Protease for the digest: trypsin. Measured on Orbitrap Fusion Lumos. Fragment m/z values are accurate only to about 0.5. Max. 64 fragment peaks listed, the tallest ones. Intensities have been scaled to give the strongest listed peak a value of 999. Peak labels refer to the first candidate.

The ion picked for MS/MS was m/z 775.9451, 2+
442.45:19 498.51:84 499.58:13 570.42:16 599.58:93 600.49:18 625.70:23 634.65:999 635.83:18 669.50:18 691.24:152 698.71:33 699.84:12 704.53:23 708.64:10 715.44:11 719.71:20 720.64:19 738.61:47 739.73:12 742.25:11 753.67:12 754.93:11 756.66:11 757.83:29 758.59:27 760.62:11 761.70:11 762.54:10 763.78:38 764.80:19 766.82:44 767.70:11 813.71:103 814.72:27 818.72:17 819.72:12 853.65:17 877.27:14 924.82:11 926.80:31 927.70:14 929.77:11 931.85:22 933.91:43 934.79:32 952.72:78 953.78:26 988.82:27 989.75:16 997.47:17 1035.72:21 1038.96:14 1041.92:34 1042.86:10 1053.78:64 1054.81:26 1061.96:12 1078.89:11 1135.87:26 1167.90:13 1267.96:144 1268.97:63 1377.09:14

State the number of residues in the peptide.
14 residues in total.

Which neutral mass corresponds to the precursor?
Evaluating 2 × (m/z − 1.00728) gives 1549.876 Da.

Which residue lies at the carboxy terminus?
Arginine, R.

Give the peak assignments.
498.51 is y4, 599.58 is y5, 698.71 is y6, 813.71 is y7, 926.80 is y8, 1041.92 is y9, 1267.96 is y11, 634.65 is y11++, 691.24 is y12++, 738.61 is b7, 952.72 is b9, 1053.78 is b10, 1035.72 is b10-H2O, 499.58 is y4 isotope, 600.49 is y5 isotope, 699.84 is y6 isotope, 739.73 is b7 isotope, 814.72 is y7 isotope, 927.70 is y8 isotope, 953.78 is b9 isotope, 1042.86 is y9 isotope, 1054.81 is b10 isotope, 1268.97 is y11 isotope

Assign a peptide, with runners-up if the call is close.
GLLPEDIDVTPLLR
Posterior probability: 99%

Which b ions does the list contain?
b7, b9 and b10.

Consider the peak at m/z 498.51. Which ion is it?
The annotation at m/z 498.51 is y4, which stands for the last 4 residues (PLLR), charge 1+.